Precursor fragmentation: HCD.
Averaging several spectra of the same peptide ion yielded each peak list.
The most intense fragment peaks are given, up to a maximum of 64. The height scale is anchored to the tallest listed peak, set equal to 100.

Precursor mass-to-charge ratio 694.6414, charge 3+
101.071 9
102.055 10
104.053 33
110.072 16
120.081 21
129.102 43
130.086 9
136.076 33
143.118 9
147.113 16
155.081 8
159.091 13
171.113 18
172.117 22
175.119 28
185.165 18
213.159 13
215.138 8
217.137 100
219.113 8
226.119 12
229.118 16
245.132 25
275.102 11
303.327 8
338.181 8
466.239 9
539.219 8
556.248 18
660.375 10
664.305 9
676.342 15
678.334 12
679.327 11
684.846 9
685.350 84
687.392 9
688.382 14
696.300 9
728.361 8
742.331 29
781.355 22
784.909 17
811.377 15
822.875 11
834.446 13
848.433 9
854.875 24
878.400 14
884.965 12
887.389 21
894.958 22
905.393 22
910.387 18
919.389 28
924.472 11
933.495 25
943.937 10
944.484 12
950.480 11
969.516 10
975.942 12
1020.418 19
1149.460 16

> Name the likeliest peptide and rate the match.
MLEM[Oxidation]GLNKEDYWW[Dioxidation]YR
Posterior probability: 98%

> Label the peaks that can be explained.
102.055 [imm(E)], 104.053 [imm(M)], 136.076 [imm(Y)], 143.118 [GL-CO internal], 159.091 [imm(W)], 171.113 [GL internal], 175.119 [y1], 217.137 [a2], 245.132 [b2], 338.181 [y2], 539.219 [y3-NH3], 556.248 [y3], 696.300 [y9^2+], 742.331 [y4], 781.355 [y11^2+], 822.875 [y12-CH4SO^2+], 854.875 [y12^2+], 887.389 [y13-CH4SO^2+], 905.393 [y5], 910.387 [y13-H2O^2+], 919.389 [y13^2+], 943.937 [y14-CH4SO^2+], 975.942 [y14^2+], 1020.418 [y6], 1149.460 [y7]

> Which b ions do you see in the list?
b2.

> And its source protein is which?
Asparagine--tRNA ligase (asnS, P0A8M0), residues 407 to 421.

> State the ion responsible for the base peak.
Peak m/z 217.137 -> a2: the first 2 residues (ML), charge 1+, minus CO.

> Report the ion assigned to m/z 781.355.
Ion y11^2+ is the peak at m/z 781.355: the last 11 residues (GLNKEDYWWYR), charge 2+.